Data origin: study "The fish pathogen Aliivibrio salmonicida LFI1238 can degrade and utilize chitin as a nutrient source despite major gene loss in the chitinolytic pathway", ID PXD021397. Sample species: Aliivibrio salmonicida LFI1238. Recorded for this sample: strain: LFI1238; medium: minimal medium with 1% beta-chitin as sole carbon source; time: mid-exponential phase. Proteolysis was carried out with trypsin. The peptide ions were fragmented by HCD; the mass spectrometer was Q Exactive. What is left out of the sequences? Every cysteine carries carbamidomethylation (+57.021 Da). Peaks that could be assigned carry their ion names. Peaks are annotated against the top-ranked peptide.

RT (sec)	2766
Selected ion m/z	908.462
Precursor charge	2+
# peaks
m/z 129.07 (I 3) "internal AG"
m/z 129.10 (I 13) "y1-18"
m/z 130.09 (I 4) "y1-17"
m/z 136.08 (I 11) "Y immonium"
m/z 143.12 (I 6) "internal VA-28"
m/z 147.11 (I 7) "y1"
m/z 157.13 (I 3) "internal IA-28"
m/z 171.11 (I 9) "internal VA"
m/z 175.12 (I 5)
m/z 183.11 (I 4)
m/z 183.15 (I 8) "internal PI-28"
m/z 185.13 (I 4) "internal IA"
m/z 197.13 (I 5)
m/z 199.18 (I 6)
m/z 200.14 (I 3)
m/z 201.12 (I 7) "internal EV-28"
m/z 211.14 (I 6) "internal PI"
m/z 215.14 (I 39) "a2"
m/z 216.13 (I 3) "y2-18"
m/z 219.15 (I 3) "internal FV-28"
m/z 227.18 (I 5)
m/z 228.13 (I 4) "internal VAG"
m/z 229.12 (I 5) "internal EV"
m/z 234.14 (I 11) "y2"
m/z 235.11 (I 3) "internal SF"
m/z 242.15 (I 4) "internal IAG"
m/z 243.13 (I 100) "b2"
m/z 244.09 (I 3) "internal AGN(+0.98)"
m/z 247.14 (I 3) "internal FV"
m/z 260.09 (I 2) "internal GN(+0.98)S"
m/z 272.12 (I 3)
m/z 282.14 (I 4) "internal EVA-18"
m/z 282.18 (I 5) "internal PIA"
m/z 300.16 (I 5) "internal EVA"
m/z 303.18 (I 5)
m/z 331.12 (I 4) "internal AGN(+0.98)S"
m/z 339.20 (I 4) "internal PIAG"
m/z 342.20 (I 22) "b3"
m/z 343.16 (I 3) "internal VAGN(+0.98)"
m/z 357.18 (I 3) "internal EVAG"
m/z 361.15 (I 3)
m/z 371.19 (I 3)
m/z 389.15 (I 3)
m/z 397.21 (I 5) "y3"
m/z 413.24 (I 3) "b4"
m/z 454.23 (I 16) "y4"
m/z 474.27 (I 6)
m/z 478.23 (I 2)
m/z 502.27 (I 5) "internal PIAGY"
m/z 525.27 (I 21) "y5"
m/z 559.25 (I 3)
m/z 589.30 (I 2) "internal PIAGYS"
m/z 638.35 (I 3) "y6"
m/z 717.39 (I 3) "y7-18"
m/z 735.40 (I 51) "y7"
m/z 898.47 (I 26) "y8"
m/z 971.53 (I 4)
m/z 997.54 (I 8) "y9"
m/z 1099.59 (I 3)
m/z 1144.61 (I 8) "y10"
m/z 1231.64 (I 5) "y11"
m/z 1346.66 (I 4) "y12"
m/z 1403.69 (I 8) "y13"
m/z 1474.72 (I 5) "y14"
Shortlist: {"IEVAGN(+0.98)SFVYPIAGYSK": 0.99}
Mods: deamidation on N6
Monoisotopic mass: 1814.9091 Da
Intensity explained: 89%
Bond coverage: 15 of 16
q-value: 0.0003
Order taken from the database: I1-E2